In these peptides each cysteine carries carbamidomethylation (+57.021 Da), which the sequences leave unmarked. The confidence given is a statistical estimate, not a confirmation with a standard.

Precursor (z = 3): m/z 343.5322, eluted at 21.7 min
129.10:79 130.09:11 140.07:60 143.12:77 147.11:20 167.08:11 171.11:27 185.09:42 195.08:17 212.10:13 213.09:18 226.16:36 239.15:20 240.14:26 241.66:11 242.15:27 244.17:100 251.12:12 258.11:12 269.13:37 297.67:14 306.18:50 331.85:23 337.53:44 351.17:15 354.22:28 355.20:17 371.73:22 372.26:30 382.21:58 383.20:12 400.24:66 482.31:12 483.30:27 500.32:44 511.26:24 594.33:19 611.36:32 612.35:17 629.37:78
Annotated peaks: 147.11 -> y1, 244.17 -> y2, 372.26 -> y3, 500.32 -> y4, 629.37 -> y5, 371.73 -> y6++, 400.24 -> y7++, 129.10 -> y1-H2O, 130.09 -> y1-NH3, 226.16 -> y2-H2O, 482.31 -> y4-H2O, 242.15 -> y4-NH3++, 611.36 -> y5-H2O, 306.18 -> y5-H2O++, 212.10 -> b2-H2O, 213.09 -> b2-NH3, 269.13 -> b3-H2O, 382.21 -> b4-H2O, 511.26 -> b5-H2O, 337.53 -> parent-H2O+++, 143.12 -> internal-GL-CO, 171.11 -> internal-GL, 258.11 -> internal-EQ, 354.22 -> internal-QKP
Ranking:
1. QTGLEQKPK (confident)
Monoisotopic mass: 1027.5662 Da; From protein: Synaptotagmin-16 (SYT16, Q17RD7); Species: Homo sapiens; Stretches of unproven order: Q1-T2

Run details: organism=Homo sapiens. Digest: trypsin. The peptide ions were fragmented by HCD.